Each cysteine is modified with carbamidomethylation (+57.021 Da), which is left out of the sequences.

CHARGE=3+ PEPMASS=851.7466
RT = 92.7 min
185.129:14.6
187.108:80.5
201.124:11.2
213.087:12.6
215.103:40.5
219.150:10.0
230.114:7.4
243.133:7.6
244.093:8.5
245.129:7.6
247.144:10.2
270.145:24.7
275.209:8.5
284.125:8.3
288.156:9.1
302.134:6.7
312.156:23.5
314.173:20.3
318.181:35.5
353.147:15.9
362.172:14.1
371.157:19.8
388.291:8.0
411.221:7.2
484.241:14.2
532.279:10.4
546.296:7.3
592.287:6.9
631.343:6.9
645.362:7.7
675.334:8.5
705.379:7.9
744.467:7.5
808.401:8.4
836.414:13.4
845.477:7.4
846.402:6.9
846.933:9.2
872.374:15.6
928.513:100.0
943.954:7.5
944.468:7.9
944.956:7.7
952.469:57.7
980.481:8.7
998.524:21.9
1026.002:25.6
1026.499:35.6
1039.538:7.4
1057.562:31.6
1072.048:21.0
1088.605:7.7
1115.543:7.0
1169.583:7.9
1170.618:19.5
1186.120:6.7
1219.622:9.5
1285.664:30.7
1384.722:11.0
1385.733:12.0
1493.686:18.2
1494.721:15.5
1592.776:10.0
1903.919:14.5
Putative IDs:
1. DVSSLFPDVVNCMQTDNLELKK isolated at M+1 - fairly confident
Elemental formula: C109H178N28O38S2
Theoretical neutral mass: 2551.2298 Da
Intensity explained: 45%
Backbone bonds with an ion: 11 of 21
Protein match: AP-2 complex subunit beta (Ap2b1, Q9DBG3)
Position in protein: 46-67
Taxon: Mus musculus
Measured neutral mass: 2552.218 Da (M+1 peak)
Stretches of unproven order: D1-V2, S4-L5, P7-V9, N11-C12, Q14-D16, N17-E19
Annotated peaks: a2 (187.11); y16++ (952.47); b2 (215.10); y17++ isotope (1026.50); y17++ (1026.00); int(SSL-H2O) (270.15); int(PDV) (312.16); int(DVV) (314.17); b4-H2O (371.16); y12 (1493.69); y16 (1903.92); b5-H2O (484.24); y13 (1592.78); y10 (1219.62); int(SSL) (288.16); y2 (275.21); b3-H2O (284.13); y3 (388.29); y20++ (1169.58); y9 (1088.61); y16-NH3++ (943.95); y6 (744.47); int(PDVV) (411.22); b3 (302.13)

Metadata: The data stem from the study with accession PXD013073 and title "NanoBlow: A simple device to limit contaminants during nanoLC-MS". The sample was obtained from Mus musculus. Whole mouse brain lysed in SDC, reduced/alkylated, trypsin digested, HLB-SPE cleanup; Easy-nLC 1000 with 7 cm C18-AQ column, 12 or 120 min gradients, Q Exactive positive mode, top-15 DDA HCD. Conditions of this sample: material: brain tryptic digest; dose: 100 ng peptide injected. Peptides were generated by digestion with trypsin. Mass spectrometer: Q Exactive. Fragmentation method: HCD.